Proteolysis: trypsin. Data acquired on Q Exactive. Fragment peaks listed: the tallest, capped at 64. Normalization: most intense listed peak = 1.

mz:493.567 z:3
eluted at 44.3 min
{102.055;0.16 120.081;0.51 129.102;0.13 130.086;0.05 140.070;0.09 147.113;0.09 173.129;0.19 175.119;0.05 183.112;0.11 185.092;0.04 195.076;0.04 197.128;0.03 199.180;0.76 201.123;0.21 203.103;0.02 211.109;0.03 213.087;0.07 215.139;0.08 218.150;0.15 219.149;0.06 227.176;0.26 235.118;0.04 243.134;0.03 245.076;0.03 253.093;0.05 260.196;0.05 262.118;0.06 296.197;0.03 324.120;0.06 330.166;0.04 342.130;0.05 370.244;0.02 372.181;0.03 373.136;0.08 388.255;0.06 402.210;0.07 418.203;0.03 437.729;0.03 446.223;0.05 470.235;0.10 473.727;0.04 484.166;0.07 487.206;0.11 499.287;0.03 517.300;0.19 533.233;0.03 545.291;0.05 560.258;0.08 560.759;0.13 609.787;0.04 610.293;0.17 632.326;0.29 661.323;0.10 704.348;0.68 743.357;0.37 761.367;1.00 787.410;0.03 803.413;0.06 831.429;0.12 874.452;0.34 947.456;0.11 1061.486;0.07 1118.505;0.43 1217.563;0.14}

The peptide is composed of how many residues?
Its length is 14 residues.

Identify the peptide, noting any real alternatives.
- GGFVGDDGLKDNER 0.99

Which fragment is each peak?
[(120.081, "immonium F"), (1118.505, "y10"), (102.055, "immonium E"), (1217.563, "y11"), (831.429, "y7"), (661.323, "y5"), (1061.486, "b11"), (262.118, "b3"), (175.119, "y1"), (473.727, "b10++"), (418.203, "b5"), (533.233, "b6")]
Probably co-isolated: ETELSIVPHHDAK (3+, m/z 492.59): y1 147.113, y2 218.150, y4 470.235, b5 560.258, y6 704.348, y7 803.413